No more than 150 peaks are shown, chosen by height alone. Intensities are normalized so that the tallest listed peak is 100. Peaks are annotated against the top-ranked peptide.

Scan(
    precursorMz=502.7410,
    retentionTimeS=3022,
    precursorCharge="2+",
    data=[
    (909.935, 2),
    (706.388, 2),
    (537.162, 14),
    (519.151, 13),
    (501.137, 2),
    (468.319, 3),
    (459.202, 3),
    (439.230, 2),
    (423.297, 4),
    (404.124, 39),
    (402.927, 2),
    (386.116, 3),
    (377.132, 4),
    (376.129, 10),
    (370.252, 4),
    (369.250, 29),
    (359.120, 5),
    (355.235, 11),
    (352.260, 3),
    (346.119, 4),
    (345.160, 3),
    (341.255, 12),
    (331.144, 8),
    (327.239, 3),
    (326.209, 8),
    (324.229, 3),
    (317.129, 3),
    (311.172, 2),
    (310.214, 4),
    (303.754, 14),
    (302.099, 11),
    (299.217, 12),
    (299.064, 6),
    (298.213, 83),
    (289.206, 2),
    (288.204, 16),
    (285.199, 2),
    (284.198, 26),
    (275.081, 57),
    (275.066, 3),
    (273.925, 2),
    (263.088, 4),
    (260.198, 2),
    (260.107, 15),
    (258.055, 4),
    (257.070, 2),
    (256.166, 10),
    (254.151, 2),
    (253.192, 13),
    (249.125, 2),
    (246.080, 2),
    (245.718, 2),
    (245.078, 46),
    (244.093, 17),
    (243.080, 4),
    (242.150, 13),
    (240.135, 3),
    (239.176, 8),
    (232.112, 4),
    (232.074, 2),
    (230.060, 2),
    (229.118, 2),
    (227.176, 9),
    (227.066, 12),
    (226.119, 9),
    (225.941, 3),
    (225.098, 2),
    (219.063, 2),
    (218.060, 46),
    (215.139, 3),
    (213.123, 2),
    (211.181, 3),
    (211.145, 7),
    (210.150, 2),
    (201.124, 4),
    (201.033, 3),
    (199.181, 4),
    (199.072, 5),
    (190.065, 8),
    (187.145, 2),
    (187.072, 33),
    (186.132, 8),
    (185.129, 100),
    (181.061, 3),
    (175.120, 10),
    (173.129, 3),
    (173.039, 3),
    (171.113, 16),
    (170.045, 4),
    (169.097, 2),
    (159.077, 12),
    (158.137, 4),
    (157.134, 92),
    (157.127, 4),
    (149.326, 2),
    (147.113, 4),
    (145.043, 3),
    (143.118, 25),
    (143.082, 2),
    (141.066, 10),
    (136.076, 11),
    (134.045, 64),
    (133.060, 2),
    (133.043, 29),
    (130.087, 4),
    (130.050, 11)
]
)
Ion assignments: b2+ (185.129); a2+ (157.134); b3+ (298.213); y1+ (134.045); internal C[+57.0215]GG (275.081); internal C[+57.0215]G (218.060); y2-H2O+ (245.078); internal C[+57.0215]GGE (404.124); internal GE (187.072); C(cam) immonium (133.043); b4+ (369.250); internal LAV (284.198); internal AV-CO (143.118); internal GGE (244.093); internal AV (171.113); internal VC[+57.0215] (260.107); y5+ (537.162); y5-H2O+ (519.151); a4+ (341.255); internal GE-CO (159.077); b3+ isotope (299.217); y3-H2O+ (302.099); internal LL (227.176); internal C[+57.0215]G-CO (190.065); b2+ isotope (186.132); internal AVC[+57.0215] (331.144); y4-H2O+ (359.120); a2+ isotope (158.137); b4+ isotope (370.252); y2+ (263.088); internal VC[+57.0215]-CO (232.112); internal LL-CO (199.181); internal VC[+57.0215]G (317.129); b5+ (468.319); internal C[+57.0215]G isotope (219.063); internal LAV isotope (285.199); y2-H2O+ isotope (246.080)
Best match: ALLAVC[+57.0215]GGED 98%
Mods: carbamidomethylation on C6 | Elemental formula: C41H69N11O16S | Calculated mass: 1003.4644 Da | Precursor mass error: +3.0 ppm | Explained intensity: 73% | Taxon: Equus caballus | Neutral mass: 1003.467 Da | Residues whose order the peaks leave open: A1-L2, C6-G8

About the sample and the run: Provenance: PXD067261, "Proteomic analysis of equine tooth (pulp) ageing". Sample species: Equus caballus. Sample conditions: material: dental pulp of cheek tooth; extract: guanidine hydrochloride extract. Digestion: trypsin. Source instrument: Q Exactive HF.